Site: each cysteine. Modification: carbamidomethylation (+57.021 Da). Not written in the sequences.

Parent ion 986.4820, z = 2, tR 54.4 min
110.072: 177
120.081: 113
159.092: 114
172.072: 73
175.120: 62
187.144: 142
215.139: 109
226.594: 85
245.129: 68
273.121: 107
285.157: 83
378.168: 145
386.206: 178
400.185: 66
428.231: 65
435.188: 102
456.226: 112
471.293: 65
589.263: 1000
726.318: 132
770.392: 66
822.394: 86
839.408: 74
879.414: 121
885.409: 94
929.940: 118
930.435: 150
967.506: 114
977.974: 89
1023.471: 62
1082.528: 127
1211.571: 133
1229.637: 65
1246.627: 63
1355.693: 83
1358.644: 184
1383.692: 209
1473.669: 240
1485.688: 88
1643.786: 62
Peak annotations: imm. H (110.07); imm. F (120.08); int(NG) (172.07); a2 (187.14); b2 (215.14); int(PF) (245.13); int(TNG) (273.12); int(NGL) (285.16); y3 (378.17); b4 (386.21); int(NGLD) (400.19); y4 (435.19); int(PGGPF) (456.23); y6 (589.26); y7 (726.32); y15²⁺ (822.39); y8 (839.41); y16²⁺ (879.41); y17²⁺ (929.94); y17²⁺ isotope (930.44); y9 (967.51); precursor-NH3²⁺ (977.97); y10 (1082.53); y11 (1211.57); b11 (1246.63); a12 (1355.69); y12 (1358.64); b12 (1383.69); y13 (1473.67); y15 (1643.79)
Leading candidate: ITNGLDFEDKLHPGGPFD - almost certain
Modifications: none
Molecular formula: C89H130N22O29
Monoisotopic mass: 1970.9374 Da
Share of listed intensity explained: 85%
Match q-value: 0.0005
Neutral mass: 1970.949 Da
Termini: one end was not made by the enzyme

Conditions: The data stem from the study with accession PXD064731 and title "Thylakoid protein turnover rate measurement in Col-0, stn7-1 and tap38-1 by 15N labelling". organism=Arabidopsis thaliana. The digesting enzyme was trypsin. Note that the data were acquired on Orbitrap Exploris 240 with HCD fragmentation.